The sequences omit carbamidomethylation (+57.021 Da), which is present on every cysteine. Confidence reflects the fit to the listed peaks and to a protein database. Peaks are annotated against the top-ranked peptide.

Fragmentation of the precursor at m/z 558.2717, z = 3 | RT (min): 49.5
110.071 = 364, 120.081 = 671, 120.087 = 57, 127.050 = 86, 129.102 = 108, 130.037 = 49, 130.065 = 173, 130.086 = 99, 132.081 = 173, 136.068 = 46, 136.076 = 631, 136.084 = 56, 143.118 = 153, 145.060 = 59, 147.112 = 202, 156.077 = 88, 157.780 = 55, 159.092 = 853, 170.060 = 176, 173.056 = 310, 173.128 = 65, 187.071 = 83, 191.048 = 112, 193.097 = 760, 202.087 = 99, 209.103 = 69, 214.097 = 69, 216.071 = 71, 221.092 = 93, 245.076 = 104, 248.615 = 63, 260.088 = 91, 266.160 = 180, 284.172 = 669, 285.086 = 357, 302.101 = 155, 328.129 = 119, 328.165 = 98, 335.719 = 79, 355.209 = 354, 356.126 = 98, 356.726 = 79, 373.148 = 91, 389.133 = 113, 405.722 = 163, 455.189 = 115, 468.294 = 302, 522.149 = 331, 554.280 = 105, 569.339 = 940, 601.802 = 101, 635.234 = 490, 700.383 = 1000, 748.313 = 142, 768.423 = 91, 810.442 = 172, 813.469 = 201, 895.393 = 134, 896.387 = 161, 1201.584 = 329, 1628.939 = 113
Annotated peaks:
147.112 → y(1)
284.172 → y(2)
355.209 → y(3)
468.294 → y(4)
569.339 → y(5)
700.383 → y(6)
813.469 → y(7)
1201.584 → y(11)
373.148 → b(3)
129.102 → y(1)-H2O
130.086 → y(1)-NH3
266.160 → y(2)-H2O
127.050 → internal SG-H2O
145.060 → internal SG
173.056 → internal GD
187.071 → internal DA
209.103 → internal AH
245.076 → internal DE
260.088 → internal SGD
302.101 → internal GDE
389.133 → internal SGDE
110.071 → imm H
159.092 → imm W
First choice: WDAVSGDELMTLAHK
Estimated probability: 0.99
Other contenders: none
Modifications: none; Organism: Homo sapiens; Residues whose order the peaks leave open: W1-A3, S5-E8

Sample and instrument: Biological source: Homo sapiens. MS2 fragmentation method: HCD.